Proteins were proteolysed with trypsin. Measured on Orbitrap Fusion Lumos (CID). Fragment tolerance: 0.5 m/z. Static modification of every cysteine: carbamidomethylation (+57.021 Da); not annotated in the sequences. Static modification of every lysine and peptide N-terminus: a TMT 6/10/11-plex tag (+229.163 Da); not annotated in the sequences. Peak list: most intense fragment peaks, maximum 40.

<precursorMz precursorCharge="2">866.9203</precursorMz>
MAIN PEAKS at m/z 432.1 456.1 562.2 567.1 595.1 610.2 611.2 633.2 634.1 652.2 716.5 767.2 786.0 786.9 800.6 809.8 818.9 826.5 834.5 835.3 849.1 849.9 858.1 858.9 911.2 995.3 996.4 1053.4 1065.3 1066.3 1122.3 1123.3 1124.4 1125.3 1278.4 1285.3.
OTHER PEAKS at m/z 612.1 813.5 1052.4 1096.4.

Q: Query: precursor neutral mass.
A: In daltons, 1731.826, from (m/z − 1.00728) × 2.

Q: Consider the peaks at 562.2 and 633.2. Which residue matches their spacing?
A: The distance between the peaks is 71.0, which fits the residue mass of alanine (A), 71.0.

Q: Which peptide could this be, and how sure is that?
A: ATCAPQHGAPGPGPAD (confident)

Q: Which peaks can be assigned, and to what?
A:
mz,ion
456.1,y5
562.2,b3
610.2,y7
611.2,y7+i
633.2,b4
800.6,b15^2
995.3,b7
996.4,b7+i
1052.4,b8
1123.3,b9

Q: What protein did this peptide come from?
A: Filamin-A (FLNA, P21333), residues 2541 to 2556.